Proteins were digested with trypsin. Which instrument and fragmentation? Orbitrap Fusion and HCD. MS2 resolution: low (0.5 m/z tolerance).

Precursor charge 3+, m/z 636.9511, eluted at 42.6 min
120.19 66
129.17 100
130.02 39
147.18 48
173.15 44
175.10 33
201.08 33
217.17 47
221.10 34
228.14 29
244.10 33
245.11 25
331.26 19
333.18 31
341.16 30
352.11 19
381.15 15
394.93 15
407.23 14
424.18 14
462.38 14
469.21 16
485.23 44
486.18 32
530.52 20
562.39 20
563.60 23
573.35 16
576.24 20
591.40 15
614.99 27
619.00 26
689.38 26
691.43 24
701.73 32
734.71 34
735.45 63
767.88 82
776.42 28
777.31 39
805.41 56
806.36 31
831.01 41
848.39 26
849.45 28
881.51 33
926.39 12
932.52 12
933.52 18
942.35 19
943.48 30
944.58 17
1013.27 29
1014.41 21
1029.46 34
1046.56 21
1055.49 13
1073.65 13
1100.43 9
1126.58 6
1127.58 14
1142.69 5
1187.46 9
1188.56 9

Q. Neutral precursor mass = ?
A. 1907.831 Da = 3 × (m/z − 1.00728).

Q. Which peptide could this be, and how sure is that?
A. FTDDDKSDHLSWEWK (firm)

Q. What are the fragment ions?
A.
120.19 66 Imm-F
129.17 100 y1-H2O
130.02 39 ?
147.18 48 y1
173.15 44 ?
175.10 33 ?
201.08 33 ?
217.17 47 ?
221.10 34 a2
228.14 29 ?
244.10 33 ?
245.11 25 ?
331.26 19 ?
333.18 31 y2
341.16 30 ?
352.11 19 ?
381.15 15 ?
394.93 15 ?
407.23 14 ?
424.18 14 ?
462.38 14 y3
469.21 16 ?
485.23 44 ?
486.18 32 ?
530.52 20 ?
562.39 20 ?
563.60 23 ?
573.35 16 ?
576.24 20 b5-H2O
591.40 15 ?
614.99 27 ?
619.00 26 ?
689.38 26 ?
691.43 24 ?
701.73 32 ?
734.71 34 ?
735.45 63 y5
767.88 82 ?
776.42 28 ?
777.31 39 ?
805.41 56 ?
806.36 31 ?
831.01 41 y13 2+
848.39 26 y6
849.45 28 ?
881.51 33 y14 2+
926.39 12 ?
932.52 12 ?
933.52 18 ?
942.35 19 ?
943.48 30 ?
944.58 17 ?
1013.27 29 ?
1014.41 21 ?
1029.46 34 ?
1046.56 21 ?
1055.49 13 ?
1073.65 13 ?
1100.43 9 y8
1126.58 6 ?
1127.58 14 ?
1142.69 5 ?
1187.46 9 y9
1188.56 9 ?

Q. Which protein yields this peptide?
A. Rho GDP dissociation inhibitor (GDI) gamma L homeolog isoform X1 (arhgdig.L, A0A8J0TTL3), residues 209 to 223; number of other genes with the same peptide: 4.

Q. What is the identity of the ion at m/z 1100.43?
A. The peak at m/z 1100.43 comes from y8, that is, the last 8 residues (DHLSWEWK), charge 1+.